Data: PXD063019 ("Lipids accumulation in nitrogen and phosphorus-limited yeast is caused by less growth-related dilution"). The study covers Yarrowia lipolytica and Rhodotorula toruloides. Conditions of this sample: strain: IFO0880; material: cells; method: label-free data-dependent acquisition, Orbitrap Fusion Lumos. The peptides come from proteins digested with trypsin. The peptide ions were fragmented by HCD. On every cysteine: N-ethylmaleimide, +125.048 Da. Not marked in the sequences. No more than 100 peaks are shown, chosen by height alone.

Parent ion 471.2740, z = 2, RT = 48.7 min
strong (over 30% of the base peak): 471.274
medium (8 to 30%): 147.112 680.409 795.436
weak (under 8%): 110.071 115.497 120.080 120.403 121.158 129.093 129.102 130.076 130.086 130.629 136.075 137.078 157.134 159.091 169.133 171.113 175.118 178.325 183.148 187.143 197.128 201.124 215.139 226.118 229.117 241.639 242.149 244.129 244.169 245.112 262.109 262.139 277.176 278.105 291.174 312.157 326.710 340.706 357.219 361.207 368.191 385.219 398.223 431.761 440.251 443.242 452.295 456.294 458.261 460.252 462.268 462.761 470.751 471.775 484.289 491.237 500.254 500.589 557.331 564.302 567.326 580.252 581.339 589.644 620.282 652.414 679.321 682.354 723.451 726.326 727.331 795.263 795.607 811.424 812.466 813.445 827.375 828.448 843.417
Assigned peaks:
y1 +K	147.112
y2 +D	262.139
y3 +V	361.207
y4 +P	458.261
y5 +V	557.331
y6(2+) +R	357.219
y7 +D	828.448
b2 +LD	229.117
b3 +R	385.219
b4 +V	484.289
b5 +P	581.339
b5(2+)	291.174
b6 +V	680.409
b6(2+)	340.706
b7 +D	795.436
b7(2+)	398.223
y1-H2O	129.102
y1-NH3	130.086
y2-H2O	244.129
y2-NH3	245.112
y4-H2O	440.251
y7-NH3	811.424
b3-NH3	368.191
a2	201.124
a4	456.294
a6	652.414
precursor-H2O(2+)	462.268
precursor-NH3(2+)	462.761
precursor(2+)	471.274
internal VP-CO	169.133
internal VP	197.128
internal PVD	312.157
internal RVPV	452.295
precursor(2+)+i	471.775
Leading candidate: LDRVPVDK
Confidence in the match: very high, 99%
Theoretical neutral mass: 940.5342 Da
Mass error: -0.8 ppm
Matched intensity: 86%
Backbone bonds with an ion: 7 of 7
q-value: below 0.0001
Termini: one end was not made by the enzyme
Stretches of unproven order: none